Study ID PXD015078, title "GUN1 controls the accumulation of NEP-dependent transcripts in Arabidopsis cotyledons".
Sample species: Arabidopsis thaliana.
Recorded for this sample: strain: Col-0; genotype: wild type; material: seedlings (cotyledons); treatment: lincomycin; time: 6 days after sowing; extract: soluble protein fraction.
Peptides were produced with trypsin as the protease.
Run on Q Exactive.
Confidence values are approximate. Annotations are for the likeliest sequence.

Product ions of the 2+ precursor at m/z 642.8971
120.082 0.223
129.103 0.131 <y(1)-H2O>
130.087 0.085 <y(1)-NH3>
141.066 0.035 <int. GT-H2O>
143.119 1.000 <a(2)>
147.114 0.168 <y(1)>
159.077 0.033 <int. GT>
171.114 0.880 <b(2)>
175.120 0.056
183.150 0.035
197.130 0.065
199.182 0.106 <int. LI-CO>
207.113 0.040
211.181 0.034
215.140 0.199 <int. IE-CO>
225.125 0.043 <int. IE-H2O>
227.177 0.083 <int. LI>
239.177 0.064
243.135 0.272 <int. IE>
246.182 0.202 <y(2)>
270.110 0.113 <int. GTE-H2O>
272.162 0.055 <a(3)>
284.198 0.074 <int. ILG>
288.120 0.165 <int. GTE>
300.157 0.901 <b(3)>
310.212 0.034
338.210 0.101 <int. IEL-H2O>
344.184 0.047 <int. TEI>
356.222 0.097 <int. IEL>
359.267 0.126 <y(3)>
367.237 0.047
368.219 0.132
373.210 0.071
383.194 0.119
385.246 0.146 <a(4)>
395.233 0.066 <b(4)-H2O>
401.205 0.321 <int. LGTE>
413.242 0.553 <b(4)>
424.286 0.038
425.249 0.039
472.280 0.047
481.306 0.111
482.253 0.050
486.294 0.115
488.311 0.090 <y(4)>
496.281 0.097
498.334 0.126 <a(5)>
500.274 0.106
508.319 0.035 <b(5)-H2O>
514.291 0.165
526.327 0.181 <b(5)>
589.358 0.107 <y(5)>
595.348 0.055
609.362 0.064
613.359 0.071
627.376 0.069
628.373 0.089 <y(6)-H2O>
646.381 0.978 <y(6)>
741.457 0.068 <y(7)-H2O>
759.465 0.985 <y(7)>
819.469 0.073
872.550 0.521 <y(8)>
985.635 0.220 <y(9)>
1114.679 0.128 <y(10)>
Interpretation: GIELILGTEIVK (99%)
Chemical formula: C59H105N13O18 | Error: +7.5 ppm | Matched intensity: 83% | Bonds covered: 10 of 11 | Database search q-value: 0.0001